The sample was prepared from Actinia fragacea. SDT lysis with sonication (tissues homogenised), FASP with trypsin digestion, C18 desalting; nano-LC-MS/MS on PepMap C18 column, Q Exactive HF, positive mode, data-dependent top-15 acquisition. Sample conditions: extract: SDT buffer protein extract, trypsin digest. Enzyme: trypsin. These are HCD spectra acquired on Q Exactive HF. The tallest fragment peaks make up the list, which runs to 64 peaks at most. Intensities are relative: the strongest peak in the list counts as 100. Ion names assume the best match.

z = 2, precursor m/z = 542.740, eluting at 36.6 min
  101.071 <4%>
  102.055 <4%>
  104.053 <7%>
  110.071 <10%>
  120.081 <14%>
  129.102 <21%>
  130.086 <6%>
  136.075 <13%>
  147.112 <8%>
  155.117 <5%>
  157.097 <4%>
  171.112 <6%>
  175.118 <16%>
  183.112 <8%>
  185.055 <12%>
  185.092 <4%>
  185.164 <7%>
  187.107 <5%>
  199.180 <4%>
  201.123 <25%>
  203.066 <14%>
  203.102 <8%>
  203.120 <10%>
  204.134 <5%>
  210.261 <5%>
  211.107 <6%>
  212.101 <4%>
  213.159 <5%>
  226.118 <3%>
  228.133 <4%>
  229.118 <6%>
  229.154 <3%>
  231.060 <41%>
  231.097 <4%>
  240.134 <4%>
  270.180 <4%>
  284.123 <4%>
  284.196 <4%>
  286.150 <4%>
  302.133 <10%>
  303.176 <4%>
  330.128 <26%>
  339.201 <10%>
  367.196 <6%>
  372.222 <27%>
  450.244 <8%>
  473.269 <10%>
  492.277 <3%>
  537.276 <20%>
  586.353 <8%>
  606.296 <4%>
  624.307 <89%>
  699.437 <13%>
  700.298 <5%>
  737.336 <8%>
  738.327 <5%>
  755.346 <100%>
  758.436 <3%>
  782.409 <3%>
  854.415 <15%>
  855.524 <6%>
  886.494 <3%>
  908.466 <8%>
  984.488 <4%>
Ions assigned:
- 175.12: y1 +R
- 303.18: y2 +Q
- 450.24: y3 +F
- 537.28: y4 +S
- 624.31: y5 +S
- 755.35: y6 +M
- 854.42: y7 +V
- 231.06: b2 +DD
- 330.13: b3 +V
- 286.15: y2-NH3
- 606.30: y5-H2O
- 737.34: y6-H2O
- 738.33: y6-NH3
- 203.07: a2
- 302.13: a3
- 101.07: Imm-Q
- 104.05: Imm-M
- 120.08: Imm-F
Hits:
1. DDVMSSFQR	99%
Backbone bonds with an ion: 7 of 8
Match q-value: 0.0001
Specificity: one end was not made by the enzyme
Stretches of unproven order: none